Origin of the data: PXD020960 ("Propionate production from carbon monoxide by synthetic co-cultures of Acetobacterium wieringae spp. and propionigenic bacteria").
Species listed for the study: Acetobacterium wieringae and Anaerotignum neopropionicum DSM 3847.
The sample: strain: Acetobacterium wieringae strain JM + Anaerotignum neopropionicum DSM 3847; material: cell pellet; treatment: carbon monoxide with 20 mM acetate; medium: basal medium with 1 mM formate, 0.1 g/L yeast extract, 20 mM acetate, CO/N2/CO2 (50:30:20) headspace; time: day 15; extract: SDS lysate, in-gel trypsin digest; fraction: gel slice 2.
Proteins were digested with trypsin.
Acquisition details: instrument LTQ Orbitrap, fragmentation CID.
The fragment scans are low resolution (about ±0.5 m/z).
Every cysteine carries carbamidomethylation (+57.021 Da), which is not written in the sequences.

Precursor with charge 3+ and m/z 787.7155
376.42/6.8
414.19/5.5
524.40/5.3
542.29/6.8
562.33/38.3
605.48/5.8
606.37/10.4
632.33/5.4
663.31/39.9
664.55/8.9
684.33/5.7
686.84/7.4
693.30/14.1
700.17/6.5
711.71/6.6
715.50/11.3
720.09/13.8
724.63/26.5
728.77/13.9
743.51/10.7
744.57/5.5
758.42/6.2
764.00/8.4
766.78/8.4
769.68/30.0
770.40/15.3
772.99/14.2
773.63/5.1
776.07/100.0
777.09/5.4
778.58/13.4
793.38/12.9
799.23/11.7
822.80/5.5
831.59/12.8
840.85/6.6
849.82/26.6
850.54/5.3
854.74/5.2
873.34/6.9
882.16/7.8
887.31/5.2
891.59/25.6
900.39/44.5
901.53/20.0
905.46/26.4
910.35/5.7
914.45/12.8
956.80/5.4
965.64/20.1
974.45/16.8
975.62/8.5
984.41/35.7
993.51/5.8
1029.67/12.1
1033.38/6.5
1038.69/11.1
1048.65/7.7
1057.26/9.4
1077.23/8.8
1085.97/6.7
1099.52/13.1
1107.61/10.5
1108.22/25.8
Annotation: b4 (414.19), b5 (542.29), y4 (562.33), y5 (663.31), b14-18^2 (684.33), y12-18^2 (686.84), b14^2 (693.30), y13-18^2 (715.50), y13^2 (724.63), b15^2 (728.77), y6-18 (758.42), y14-18^2 (772.99), b16^2 (793.38), y15^2 (831.59), b17-18^2 (840.85), b17^2 (849.82), b18-18^2 (891.59), b18^2 (900.39), y7 (905.46), y17^2 (910.35), b9 (914.45), y18^2 (974.45), b19-18^2 (984.41), b19^2 (993.51), y9 (1033.38), y19^2 (1038.69), y20-18^2 (1085.97), b11 (1099.52), b21^2 (1108.22)
Best hit: TALQQGTVDGQDNGAELTWQTK (almost certain, 99%)
Formula: C99H157N29O38
Monoisotopic mass: 2360.1244 Da
Error: +0.1 ppm
Intensity explained: 54%
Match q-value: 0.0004
Neutral mass: 2360.125 Da
Peptide ends: one end was not made by the enzyme